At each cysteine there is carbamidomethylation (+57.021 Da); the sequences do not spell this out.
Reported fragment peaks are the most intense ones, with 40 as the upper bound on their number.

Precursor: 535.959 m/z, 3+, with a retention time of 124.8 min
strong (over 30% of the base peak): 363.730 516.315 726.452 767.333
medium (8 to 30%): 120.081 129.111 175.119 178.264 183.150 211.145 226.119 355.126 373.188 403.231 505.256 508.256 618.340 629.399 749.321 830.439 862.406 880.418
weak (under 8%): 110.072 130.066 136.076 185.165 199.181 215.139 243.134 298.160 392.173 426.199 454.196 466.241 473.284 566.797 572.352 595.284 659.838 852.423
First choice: GHSLAEDGLPLLVER
Estimated confidence: 99%
Close rivals: none in contention
Theoretical neutral mass: 1604.8522 Da; Matched intensity: 64%; Cleavages seen: 8 of 14; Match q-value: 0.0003; Organism: Rhizobium etli; Stretches of unproven order: G1-A5, D7-G8, V13-E14
Peak labels: 110.07 [H immonium] | 175.12 [y1] | 183.15 [LP-CO internal] | 211.15 [LP internal] | 363.73 [y6++] | 403.23 [y3] | 466.24 [b5] | 516.32 [y4] | 595.28 [b6] | 629.40 [y5] | 726.45 [y6] | 749.32 [b8-H2O] | 767.33 [b8] | 852.42 [a9] | 862.41 [b9-H2O] | 880.42 [b9]

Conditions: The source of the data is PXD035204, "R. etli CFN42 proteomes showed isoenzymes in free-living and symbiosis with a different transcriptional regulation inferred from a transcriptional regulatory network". The specimen is from Rhizobium etli CFN 42. Experimental condition: strain: CFN42; material: free-living cells; setting: free-living culture; time: 6 h growth; medium: minimal medium with ammonium chloride and succinate. Cleavage enzyme: trypsin. Note that the data were acquired on LTQ with HCD fragmentation.